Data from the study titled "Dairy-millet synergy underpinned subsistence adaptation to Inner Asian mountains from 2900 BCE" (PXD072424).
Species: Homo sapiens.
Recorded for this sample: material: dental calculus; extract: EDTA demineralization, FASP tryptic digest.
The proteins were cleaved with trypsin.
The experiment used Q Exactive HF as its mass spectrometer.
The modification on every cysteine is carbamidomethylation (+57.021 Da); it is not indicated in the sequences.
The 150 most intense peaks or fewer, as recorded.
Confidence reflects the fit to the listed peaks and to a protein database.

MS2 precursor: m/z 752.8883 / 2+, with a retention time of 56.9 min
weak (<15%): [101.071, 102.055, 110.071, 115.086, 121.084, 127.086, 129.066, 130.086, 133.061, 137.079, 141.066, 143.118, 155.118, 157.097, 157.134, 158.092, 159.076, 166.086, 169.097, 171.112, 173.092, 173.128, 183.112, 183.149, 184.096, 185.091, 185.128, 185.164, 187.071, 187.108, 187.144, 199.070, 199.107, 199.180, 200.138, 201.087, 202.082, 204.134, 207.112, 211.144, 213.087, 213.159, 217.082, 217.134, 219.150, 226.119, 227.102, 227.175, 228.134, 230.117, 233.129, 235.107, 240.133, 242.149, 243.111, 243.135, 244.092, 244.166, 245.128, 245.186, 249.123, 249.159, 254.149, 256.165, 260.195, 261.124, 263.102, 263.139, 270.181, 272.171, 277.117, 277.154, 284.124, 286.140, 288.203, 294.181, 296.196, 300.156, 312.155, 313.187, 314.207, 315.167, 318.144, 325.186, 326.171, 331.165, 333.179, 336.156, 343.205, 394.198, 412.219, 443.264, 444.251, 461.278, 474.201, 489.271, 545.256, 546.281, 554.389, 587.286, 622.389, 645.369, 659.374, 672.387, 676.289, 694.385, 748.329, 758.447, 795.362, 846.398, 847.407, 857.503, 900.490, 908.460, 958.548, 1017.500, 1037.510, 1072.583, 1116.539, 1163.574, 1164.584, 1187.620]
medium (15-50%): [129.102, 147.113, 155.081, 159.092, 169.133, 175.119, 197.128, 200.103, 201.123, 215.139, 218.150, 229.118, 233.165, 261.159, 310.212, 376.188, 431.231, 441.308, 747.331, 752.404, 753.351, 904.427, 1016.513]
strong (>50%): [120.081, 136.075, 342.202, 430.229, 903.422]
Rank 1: GPYDNTVVLEELR [leaning]
Fragment ions: 102.055 is imm E | 127.086 is a2 | 136.075 is imm Y | 137.079 is imm Y isotope | 155.081 is b2 | 158.092 is y1-NH3 | 175.119 is y1 | 288.203 is y2 | 318.144 is b3 | 659.374 is y5 | 747.331 is b7 | 748.329 is b7 isotope | 758.447 is y6 | 846.398 is b8 | 847.407 is b8 isotope | 857.503 is y7 | 958.548 is y8 | 1187.620 is y10